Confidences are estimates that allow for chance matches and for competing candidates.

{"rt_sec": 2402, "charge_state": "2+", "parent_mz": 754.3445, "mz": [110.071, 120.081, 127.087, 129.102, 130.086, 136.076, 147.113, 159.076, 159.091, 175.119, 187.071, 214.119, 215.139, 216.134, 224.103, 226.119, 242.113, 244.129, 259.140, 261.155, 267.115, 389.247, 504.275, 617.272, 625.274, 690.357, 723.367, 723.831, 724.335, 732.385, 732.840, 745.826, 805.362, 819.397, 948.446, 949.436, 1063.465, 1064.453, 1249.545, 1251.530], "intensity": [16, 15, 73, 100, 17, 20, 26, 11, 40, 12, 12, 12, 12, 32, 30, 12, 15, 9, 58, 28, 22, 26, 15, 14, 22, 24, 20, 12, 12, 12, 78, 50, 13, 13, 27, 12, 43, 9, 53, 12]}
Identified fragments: 129.102 y1-H2O, 259.140 b2, 1249.545 y9, 745.826 parent-NH3^2, 1063.465 y8, 159.091 imm. W, 261.155 y2, 948.446 y7, 389.247 y3, 147.113 y1, 690.357 y5, 625.274 y9^2, 130.086 y1-NH3, 504.275 y4, 242.113 b2-NH3, 819.397 y6, 244.129 y2-NH3
Top candidate: [+43.0058]-SKWDEEWDKNK - confident, 98%
Molecular formula: C66H94N18O23
Calculated monoisotopic mass: 1506.6739 Da
Cleavages seen: 9 of 10
Protein's organism: Homo sapiens
Neutral mass: 1506.674 Da
Residues the ladder does not order: S1-K2

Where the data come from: organism=Homo sapiens. Experimental condition: strain: LoVo. The proteins had been digested by trypsin. The data were collected using HCD fragmentation.